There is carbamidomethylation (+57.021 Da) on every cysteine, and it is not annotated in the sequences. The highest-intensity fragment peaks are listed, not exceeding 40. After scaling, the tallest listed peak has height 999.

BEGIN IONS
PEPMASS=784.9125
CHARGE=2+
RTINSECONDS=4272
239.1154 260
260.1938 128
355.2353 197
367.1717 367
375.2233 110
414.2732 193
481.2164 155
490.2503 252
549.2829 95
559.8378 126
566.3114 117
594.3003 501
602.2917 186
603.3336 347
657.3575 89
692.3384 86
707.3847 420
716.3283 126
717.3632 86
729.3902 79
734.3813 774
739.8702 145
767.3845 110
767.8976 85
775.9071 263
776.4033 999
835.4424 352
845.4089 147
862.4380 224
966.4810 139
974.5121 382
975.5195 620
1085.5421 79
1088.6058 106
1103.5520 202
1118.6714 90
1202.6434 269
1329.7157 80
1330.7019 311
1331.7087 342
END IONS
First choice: THQNILQMLDDLK
Confidence in the match: confident
Other possibilities: none found
Formula: C67H113N19O22S; Observed mass: 1567.810 Da
Marked peaks: 260.1938 -> y2+, 375.2233 -> y3+, 490.2503 -> y4+, 603.3336 -> y5+, 734.3813 -> y6+, 862.4380 -> y7+, 975.5195 -> y8+, 1088.6058 -> y9+, 1202.6434 -> y10+, 1330.7019 -> y11+, 239.1154 -> b2+, 367.1717 -> b3+, 481.2164 -> b4+, 594.3003 -> b5+, 707.3847 -> b6+, 835.4424 -> b7+, 966.4810 -> b8+, 845.4089 -> y7-NH3+, 775.9071 -> prec-H2O++, 776.4033 -> prec-NH3++, 355.2353 -> int ILQ, 1331.7087 -> y11+ 13C

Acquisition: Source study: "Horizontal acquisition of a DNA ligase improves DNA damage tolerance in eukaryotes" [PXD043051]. The sample was obtained from Adineta vaga. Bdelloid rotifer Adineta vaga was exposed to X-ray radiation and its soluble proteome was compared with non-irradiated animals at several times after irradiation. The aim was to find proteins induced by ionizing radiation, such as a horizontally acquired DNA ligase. Sample conditions: material: whole animal soluble protein extract. Protein digestion was performed with trypsin. Acquisition instrument: timsTOF Pro.